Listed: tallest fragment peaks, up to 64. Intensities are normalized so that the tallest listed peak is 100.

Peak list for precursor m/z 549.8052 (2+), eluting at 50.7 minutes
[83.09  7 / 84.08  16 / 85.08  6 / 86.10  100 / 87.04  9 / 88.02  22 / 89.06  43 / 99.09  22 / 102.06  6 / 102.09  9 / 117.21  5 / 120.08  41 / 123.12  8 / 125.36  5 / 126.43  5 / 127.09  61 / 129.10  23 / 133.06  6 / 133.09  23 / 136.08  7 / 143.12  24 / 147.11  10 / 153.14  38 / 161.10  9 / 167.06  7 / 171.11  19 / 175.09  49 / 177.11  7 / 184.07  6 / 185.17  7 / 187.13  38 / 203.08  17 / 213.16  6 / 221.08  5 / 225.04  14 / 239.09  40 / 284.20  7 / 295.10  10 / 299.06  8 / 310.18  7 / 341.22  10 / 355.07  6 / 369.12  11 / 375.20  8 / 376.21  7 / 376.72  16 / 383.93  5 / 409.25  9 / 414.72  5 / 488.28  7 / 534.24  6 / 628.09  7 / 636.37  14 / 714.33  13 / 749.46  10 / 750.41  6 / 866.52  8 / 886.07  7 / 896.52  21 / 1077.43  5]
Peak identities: {"84.08": "K-NH3 immonium", "86.10": "L/I immonium", "120.08": "F immonium", "129.10": "y1-H2O", "136.08": "Y immonium", "147.11": "y1", "175.09": "a2", "203.08": "b2", "310.18": "y2", "341.22": "LNL internal", "375.20": "FLN internal", "409.25": "y3", "488.28": "FLNL internal", "636.37": "y5", "749.46": "y6", "896.52": "y7"}
Best hit: AMFLNLVYK
Assignment confidence: confident, 99%
Next best: none
Modifications: none; Calculated mass: 1097.5943 Da; Precursor mass error: +1.4 ppm; Cleavages seen: 6 of 8; Protein's organism: Homo sapiens; Neutral mass: 1097.596 Da

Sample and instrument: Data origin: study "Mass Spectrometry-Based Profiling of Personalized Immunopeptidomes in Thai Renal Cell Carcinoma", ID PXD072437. The sample was obtained from Homo sapiens. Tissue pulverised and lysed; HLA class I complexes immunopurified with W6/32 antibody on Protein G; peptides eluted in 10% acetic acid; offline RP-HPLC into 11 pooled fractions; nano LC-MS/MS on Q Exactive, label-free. Sample conditions: material: kidney tumour tissue; clinical group: renal cell carcinoma; extract: HLA class I immunopeptides (W6/32 immunoprecipitation); fraction: 8. Take into account that no protease digestion was applied to these peptides. The instrument used was Q Exactive HF.